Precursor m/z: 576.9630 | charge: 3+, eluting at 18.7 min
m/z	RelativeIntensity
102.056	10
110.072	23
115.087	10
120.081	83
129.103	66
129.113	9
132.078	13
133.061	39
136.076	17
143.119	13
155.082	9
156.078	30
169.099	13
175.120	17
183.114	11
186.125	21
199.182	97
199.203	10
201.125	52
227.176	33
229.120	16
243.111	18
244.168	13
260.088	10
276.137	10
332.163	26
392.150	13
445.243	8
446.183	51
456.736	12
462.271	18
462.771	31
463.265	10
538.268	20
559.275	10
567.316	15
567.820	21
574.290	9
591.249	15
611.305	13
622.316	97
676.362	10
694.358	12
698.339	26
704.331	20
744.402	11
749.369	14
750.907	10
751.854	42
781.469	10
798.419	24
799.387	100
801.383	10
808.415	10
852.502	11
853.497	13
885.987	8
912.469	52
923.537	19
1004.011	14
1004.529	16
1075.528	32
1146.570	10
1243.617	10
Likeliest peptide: LLSGDPAYITSHNNAR
Assignment confidence: 0.99
Modified residues: none | Molecular formula: C74H117N23O25 | Theoretical neutral mass: 1727.8591 Da | Precursor error: +4.7 ppm | Matched intensity: 48% | Backbone bonds with an ion: 9 of 15 | Measured neutral mass: 1727.867 Da | Cleavage: one end was not made by the enzyme
Annotated peaks:
imm(H): 110.072
imm(R): 129.113
imm(Y): 136.076
internal PA: 169.099
y(1): 175.120
internal LS-H2O: 183.114
a(2): 199.182
internal LS: 201.125
b(2): 227.176
internal SGD: 260.088
internal PAY: 332.163
y(8)^2: 456.736
y(9)^2: 538.268
y(5): 611.305
y(11)^2: 622.316
y(6): 698.339
y(14)^2: 751.854
y(7): 799.387
y(8): 912.469
y(9): 1075.528
y(10): 1146.570
y(11): 1243.617

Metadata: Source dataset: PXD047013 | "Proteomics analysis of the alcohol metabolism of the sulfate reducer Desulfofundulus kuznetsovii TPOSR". In terms of species, the sample is from Desulfofundulus sp. TPOSR. Conditions of this sample: strain: TPOSR (DSM 110707); genome: GCF_011393055.1; material: cells; treatment: methanol (20 mM) as electron donor; time: mid-exponential phase. The digesting enzyme was trypsin. Precursors were fragmented using HCD; instrument: Orbitrap Exploris 480.